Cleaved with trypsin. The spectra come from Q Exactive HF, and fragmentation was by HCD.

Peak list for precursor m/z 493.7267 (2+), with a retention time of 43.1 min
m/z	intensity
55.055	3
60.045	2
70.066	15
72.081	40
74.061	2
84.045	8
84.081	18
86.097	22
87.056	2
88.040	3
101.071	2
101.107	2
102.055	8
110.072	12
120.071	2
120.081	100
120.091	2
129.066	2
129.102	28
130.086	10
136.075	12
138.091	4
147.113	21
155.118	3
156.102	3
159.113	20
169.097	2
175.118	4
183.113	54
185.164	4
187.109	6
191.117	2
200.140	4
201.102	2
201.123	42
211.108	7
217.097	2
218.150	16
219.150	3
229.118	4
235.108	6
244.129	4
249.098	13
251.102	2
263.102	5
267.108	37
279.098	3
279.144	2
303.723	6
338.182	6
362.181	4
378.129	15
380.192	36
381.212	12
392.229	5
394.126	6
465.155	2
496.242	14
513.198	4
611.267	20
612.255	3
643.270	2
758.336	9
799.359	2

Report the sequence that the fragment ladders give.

The precursor is at m/z 493.7267, its charge is 2+, and its neutral mass is 985.439 Da.

y ions read from the C-terminal end; the starting point is water plus a proton (19.018):
y1 147.113: +128.095 = K
y2 218.150: +71.037 = A
y3 381.212: +163.062 = Y
y4 496.242: +115.030 = D
y5 611.267: +115.025 = D
y6 758.336: +147.069 = F
From the final y ion to the full peptide (MH+): 228.11 = possibly D + L/I, or E + V, or M + P (order not shown)

The steps fix [gap 228.11]FDDYAK, where a mass stands for residues that they leave open.

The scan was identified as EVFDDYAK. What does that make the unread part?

EV accounts for the 228.11 gap (calc. 228.111).
Peptide mass: 985.439 Da (calculated).

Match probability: 0.99
Peak labels:
72.081  immonium V
84.045  immonium E-18
84.081  immonium K-17
88.040  immonium D
101.107  immonium K
102.055  a1
120.081  immonium F
129.102  y1-18
130.086  y1-17
136.075  immonium Y
147.113  y1
200.140  y2-18
201.123  a2
211.108  b2-18
218.150  y2
229.118  b2
235.108  internal-YA
251.102  internal-DY-28
263.102  internal-FD
279.098  internal-DY
378.129  internal-FDD
381.212  y3
394.126  internal-DDY
496.242  y4
611.267  y5
758.336  y6